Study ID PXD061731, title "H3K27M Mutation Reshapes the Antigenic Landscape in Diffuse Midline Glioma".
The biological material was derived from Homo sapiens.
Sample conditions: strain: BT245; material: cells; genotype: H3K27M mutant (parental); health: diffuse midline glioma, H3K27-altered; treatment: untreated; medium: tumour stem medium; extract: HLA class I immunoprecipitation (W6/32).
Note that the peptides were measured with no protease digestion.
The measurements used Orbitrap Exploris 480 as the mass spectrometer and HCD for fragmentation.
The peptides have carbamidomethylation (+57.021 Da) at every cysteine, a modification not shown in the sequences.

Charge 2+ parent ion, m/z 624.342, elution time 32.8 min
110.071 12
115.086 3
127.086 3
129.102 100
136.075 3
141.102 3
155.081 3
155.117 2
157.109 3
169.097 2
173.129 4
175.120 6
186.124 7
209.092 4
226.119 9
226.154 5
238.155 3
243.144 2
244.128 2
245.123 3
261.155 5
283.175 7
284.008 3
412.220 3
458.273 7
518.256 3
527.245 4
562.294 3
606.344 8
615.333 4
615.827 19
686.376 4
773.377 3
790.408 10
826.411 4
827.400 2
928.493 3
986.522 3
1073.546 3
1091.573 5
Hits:
- RYLEVEPVSR (99%)
PTMs: none | Calculated mass: 1246.6670 Da | Intensity explained: 27% | Bond coverage: 6 of 9 | Protein's organism: Homo sapiens | Precursor neutral mass: 1246.669 Da
Peak assignments: 136.075 immonium Y; 157.109 y1-H2O; 175.120 y1; 245.123 y2-NH3; 458.273 y4; 562.294 b4; 615.333 prec-H2O(2+); 615.827 prec-NH3(2+); 686.376 y6; 773.377 b6-NH3; 790.408 b6; 928.493 y8; 986.522 b8; 1073.546 b9; 1091.573 y9